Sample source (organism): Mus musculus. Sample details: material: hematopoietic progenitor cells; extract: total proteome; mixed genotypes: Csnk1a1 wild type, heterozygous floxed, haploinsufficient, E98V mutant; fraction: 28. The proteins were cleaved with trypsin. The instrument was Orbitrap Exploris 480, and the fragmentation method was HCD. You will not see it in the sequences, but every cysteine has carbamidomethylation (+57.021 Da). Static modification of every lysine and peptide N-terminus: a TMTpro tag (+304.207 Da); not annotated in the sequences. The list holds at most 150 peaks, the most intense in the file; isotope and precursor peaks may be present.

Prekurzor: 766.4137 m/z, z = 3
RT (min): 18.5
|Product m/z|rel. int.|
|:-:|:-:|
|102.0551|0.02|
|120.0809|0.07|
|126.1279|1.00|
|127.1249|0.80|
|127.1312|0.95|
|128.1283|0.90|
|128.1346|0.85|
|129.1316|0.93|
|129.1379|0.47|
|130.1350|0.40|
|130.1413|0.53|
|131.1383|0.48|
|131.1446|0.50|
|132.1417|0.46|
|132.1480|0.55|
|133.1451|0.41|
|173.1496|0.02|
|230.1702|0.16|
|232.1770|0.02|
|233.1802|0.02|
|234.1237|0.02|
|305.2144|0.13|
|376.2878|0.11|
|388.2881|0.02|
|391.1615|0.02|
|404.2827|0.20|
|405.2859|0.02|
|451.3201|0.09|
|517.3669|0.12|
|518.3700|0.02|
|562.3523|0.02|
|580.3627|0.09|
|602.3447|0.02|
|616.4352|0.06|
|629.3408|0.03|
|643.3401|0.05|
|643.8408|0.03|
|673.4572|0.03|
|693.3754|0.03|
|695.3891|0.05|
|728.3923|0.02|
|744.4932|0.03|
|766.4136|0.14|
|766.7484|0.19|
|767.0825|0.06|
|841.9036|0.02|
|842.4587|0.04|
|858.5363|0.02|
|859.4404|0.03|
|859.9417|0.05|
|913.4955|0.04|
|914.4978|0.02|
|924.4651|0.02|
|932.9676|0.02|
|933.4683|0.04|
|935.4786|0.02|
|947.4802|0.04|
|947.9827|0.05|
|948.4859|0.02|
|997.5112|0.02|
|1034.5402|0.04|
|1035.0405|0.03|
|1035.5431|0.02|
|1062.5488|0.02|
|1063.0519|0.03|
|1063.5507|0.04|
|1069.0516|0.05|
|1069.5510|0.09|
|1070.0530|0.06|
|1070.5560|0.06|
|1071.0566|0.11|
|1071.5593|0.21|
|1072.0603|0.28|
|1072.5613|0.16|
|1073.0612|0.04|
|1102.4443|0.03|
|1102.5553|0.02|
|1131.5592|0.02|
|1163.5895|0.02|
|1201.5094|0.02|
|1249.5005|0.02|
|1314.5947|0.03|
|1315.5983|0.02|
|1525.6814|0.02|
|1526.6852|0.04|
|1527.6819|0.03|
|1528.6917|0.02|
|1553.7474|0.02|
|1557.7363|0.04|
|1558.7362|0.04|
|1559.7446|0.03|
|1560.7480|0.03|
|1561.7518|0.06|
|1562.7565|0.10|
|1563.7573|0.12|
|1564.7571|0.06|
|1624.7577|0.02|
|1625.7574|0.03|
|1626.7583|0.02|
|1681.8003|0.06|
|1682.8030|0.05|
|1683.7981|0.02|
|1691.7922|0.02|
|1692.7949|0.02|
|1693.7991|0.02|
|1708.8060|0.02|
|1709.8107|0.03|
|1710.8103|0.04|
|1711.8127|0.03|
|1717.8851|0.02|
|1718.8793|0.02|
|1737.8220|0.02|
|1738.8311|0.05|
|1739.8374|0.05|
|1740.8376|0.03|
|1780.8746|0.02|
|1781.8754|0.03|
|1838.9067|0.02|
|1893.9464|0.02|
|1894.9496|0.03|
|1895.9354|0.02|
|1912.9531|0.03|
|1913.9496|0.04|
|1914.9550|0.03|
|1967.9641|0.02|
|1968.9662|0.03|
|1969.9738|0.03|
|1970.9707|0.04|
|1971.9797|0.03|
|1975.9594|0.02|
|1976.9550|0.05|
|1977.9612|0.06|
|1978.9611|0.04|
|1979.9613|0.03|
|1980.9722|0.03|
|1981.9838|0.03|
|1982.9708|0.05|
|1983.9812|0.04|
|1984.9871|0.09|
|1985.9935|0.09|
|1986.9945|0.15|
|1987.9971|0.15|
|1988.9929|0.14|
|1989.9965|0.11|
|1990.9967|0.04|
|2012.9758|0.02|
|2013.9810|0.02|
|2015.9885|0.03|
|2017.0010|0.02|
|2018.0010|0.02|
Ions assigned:
451.3201  y1
580.3627  y2
695.3891  y3
842.4587  y4
913.4955  y5
1163.5895  y7
1553.7474  y10
1681.8003  y12
1780.8746  y13
1893.9464  y14
947.4802  y14++
404.2827  b1
517.3669  b2
616.4352  b3
673.4572  b4
744.4932  b5
858.5363  b6
1717.8851  b13
562.3523  y2-H2O
376.2878  a1
766.4136  precursor+++
391.1615  int(NFE)
102.0551  imm(E)
120.0809  imm(F)
305.2144  whole tag
126.1279  reporter
127.1249  reporter
127.1312  reporter
128.1283  reporter
128.1346  reporter
129.1316  reporter
129.1379  reporter
130.1350  reporter
130.1413  reporter
131.1383  reporter
131.1446  reporter
132.1417  reporter
132.1480  reporter
133.1451  reporter
405.2859  b1 13C
518.3700  b2 13C
766.7484  precursor+++ 13C
767.0825  precursor+++ 13C2
914.4978  y5 13C
947.9827  y14++ 13C
948.4859  y14++ 13C2
1682.8030  y12 13C
1683.7981  y12 13C2
1718.8793  b13 13C
1781.8754  y13 13C
1894.9496  y14 13C
Rank 1: VLVGANFEEVAFDEK + a sodium ion in place of a proton (+21.982 Da) (site open)
Match confidence: strong
Not ruled out: none
Protein's organism: Mus musculus